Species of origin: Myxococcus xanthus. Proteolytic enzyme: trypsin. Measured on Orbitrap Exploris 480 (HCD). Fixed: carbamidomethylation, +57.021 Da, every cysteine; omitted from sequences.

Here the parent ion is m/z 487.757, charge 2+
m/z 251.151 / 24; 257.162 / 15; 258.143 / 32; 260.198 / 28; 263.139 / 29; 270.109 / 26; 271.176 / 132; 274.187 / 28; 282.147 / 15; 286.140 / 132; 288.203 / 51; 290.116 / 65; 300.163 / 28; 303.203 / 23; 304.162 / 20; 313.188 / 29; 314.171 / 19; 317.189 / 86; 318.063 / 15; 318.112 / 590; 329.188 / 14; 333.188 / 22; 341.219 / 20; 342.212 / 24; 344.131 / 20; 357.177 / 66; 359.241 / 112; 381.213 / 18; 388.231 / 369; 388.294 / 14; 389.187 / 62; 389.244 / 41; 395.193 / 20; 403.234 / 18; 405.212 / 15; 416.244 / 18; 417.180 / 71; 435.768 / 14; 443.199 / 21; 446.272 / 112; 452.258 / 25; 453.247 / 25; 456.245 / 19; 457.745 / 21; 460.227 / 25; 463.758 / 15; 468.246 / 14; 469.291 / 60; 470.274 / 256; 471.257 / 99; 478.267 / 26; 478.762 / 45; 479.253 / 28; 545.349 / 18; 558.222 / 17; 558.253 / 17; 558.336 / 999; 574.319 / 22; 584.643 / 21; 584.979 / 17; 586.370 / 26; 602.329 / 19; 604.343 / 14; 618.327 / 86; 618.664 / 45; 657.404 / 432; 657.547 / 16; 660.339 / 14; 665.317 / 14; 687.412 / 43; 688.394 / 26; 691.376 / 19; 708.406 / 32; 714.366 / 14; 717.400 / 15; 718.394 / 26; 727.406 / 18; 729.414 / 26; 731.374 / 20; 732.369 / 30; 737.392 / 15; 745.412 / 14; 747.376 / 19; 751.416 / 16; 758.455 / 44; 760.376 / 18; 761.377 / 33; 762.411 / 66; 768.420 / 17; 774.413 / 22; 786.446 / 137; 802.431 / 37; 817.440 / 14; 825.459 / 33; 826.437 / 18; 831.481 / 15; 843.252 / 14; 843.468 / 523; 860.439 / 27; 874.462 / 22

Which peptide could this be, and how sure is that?
MGEVAVAAAR [0.99]

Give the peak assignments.
internal GEV (286.140), a3+ (290.116), internal AVAA (313.188), b3+ (318.112), internal VAVA (341.219), internal GEVA (357.177), y4+ (388.231), a4+ (389.187), b4+ (417.180), y5-NH3+ (470.274), y6+ (558.336), y7+ (657.404), y8+ (786.446), y9-H2O+ (825.459), y9-NH3+ (826.437), y9+ (843.468)

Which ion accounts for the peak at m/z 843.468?
m/z 843.468 is y9+: the last 9 residues (GEVAVAAAR), charge 1+.

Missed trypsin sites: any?
No.